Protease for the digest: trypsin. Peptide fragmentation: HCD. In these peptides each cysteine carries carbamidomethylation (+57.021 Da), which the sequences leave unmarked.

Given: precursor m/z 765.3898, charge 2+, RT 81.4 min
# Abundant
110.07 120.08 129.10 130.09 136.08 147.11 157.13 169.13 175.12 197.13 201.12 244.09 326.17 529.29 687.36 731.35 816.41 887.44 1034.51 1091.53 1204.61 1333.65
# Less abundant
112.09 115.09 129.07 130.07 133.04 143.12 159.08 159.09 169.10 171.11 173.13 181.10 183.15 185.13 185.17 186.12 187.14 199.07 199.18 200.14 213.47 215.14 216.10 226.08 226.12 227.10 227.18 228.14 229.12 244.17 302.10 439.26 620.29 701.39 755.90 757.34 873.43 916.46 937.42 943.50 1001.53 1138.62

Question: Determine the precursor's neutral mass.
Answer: The value is 1528.765 Da, the product of (m/z − 1.00728) and 2.

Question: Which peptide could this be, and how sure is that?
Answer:
* PVELGFAESAPAWR - 99%

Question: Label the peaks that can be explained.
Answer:
| m/z | ion |
|---|---|
| 120.08 | F immonium |
| 169.13 | a2 |
| 1091.53 | y10 |
| 326.17 | b3 |
| 175.12 | y1 |
| 197.13 | b2 |
| 887.44 | y8 |
| 687.36 | y6 |
| 1204.61 | y11 |
| 1034.51 | y9 |
| 1333.65 | y12 |
| 816.41 | y7 |
| 201.12 | int. VE-CO |
| 529.29 | y4 |
| 143.12 | int. LG-CO |
| 171.11 | int. LG |
| 229.12 | int. VE |
| 169.10 | int. AP |
| 439.26 | b4 |
| 159.08 | int. SA |
| 159.09 | W immonium |
| 112.09 | R-NH3 immonium |

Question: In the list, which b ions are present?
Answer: b2, b3 and b4.